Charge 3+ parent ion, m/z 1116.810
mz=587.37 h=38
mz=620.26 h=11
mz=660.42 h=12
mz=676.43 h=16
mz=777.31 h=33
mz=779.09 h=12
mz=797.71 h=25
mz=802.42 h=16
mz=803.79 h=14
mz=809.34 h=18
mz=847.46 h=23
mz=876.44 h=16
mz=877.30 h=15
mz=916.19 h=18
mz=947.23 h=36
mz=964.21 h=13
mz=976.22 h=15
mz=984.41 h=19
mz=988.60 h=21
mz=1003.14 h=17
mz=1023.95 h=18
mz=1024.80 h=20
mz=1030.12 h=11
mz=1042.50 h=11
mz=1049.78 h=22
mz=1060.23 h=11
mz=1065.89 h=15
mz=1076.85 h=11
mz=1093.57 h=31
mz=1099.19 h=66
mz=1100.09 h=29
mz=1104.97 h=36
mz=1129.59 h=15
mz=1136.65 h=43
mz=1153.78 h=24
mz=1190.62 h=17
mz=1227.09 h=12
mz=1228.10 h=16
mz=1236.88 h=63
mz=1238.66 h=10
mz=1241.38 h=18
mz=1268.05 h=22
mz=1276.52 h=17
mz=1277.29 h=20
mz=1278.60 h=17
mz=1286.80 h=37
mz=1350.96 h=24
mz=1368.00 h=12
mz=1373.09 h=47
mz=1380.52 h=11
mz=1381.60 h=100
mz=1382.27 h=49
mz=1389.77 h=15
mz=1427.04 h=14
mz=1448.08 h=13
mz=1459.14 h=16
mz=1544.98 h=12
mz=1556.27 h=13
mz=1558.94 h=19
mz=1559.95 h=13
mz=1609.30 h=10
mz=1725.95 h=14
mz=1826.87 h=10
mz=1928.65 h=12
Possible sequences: {"MEYSHEVNSMC[+71.0371]C[+71.0371]VASNANHGC[+71.0371]APIPEEGR": "99%"}
Molecular formula: C135H210N42O48S5 | Backbone bonds with an ion: 13 of 28 | Neutral mass: 3347.408 Da
Fragment matches:
587.37,y5+
797.71,y7+
1042.50,y9+
847.46,y16++
984.41,y18++
1136.65,y20++
1286.80,y23++
947.23,y25+++
1544.98,y27++
1609.30,y28++
777.31,b6+
876.44,b7+
779.09,b12++
1241.38,b21++
1276.52,b22++
1381.60,b24++
1228.10,y22-H2O++
1190.62,b10-H2O+
1236.88,y11+ or y22++
1350.96,y24++ or y12+

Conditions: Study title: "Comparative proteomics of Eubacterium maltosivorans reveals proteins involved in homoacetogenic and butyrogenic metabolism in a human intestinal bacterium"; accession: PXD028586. Sample: Eubacterium maltosivorans. Sample details: material: cells; time: late exponential phase. Proteolysis was carried out with trypsin. Data were collected with CID fragmentation on LTQ Orbitrap. Fragment tolerance: 0.5 m/z.